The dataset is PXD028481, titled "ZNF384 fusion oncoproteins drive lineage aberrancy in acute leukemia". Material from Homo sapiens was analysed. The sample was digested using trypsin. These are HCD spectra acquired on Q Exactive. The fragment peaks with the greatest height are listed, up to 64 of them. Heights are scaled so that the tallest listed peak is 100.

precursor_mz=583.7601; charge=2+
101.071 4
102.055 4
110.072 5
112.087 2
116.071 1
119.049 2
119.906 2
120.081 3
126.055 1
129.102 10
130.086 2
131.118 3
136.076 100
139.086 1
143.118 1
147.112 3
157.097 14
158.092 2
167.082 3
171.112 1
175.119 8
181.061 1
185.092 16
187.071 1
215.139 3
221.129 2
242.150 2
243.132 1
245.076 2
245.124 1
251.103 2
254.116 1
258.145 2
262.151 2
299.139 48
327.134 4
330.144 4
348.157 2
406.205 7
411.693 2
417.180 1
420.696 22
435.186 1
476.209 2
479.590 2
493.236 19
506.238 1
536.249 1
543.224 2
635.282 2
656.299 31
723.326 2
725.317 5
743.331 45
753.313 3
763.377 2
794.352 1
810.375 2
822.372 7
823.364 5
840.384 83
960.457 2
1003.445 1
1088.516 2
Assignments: 175.119 y1 | 262.151 y2 | 406.205 y4 | 493.236 y5 | 656.299 y6 | 743.331 y7 | 840.384 y8 | 420.696 y8++ | 1003.445 y9 | 327.134 b2 | 158.092 y1-NH3 | 245.124 y2-NH3 | 476.209 y5-NH3 | 725.317 y7-H2O | 822.372 y8-H2O | 823.364 y8-NH3 | 411.693 y8-H2O++ | 299.139 a2 | 157.097 int PS-CO | 167.082 int PS-H2O | 185.092 int PS | 251.103 int SY | 330.144 int YPS-H2O | 348.157 int YPS | 435.186 int PSYS | 112.087 immonium R-NH3 | 136.076 immonium Y
Peptide call: YYPSYSGSSR - 99%
Chemical formula: C52H71N13O18 | Calculated mass: 1165.5040 Da | Precursor error: +1.4 ppm | Intensity explained: 84% | Cleavages seen: 8 of 9 | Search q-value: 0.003 | Observed mass: 1165.506 Da | Peptide ends: one end was not made by the enzyme | Stretches of unproven order: G7-S8